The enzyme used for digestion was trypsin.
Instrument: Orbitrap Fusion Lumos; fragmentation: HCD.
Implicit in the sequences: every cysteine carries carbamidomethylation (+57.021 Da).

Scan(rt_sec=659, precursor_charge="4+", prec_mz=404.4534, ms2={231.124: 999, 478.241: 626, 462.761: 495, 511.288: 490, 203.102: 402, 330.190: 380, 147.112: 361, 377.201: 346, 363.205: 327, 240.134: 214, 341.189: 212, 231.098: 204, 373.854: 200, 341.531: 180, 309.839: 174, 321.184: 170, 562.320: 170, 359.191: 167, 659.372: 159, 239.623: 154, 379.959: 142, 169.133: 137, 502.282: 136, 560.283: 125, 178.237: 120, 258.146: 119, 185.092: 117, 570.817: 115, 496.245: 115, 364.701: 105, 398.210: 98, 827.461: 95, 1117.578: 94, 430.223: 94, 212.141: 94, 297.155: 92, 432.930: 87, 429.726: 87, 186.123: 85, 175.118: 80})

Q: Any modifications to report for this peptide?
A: Yes. Modification(s): phosphorylation on S8.

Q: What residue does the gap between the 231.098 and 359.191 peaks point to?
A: Difference 128.093, in line with lysine (K) (residue mass 128.095).

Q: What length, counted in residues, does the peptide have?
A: The peptide has 14 residues.

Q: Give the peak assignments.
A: {"147.11": "y1 +K", "377.20": "y3 +TE", "562.32": "y5 +GK", "659.37": "y6 +P", "330.19": "y6^2", "560.28": "y10^2", "373.85": "y10^3", "231.10": "b2 +TE", "359.19": "b3 +K", "496.25": "b4 +H", "297.16": "b5^2 +P", "258.15": "y2-H2O", "321.18": "y6-H2O^2", "364.70": "y7-H3PO4^2", "827.46": "y8-H3PO4", "462.76": "y9-H3PO4^2", "511.29": "y10-H3PO4^2", "478.24": "b4-H2O", "239.62": "b4-H2O^2", "429.73": "b8-H3PO4^2", "570.82": "b11-H3PO4^2", "203.10": "a2", "379.96": "p-H3PO4^4", "186.12": "int. GK", "430.22": "b8-H3PO4^2 M+1"}

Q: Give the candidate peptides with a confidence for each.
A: TEKHPPVS[Phospho]PGKTEK
Confidence in the match: firm, 99%

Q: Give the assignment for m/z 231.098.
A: mz=231.098; ion=b2; description=the first 2 residues (TE), charge 1+

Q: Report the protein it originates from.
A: Ankyrin-2 (Ank2, Q8C8R3), residues 1882 to 1895.

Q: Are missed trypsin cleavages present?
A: It contains 2, located after K3 and K11.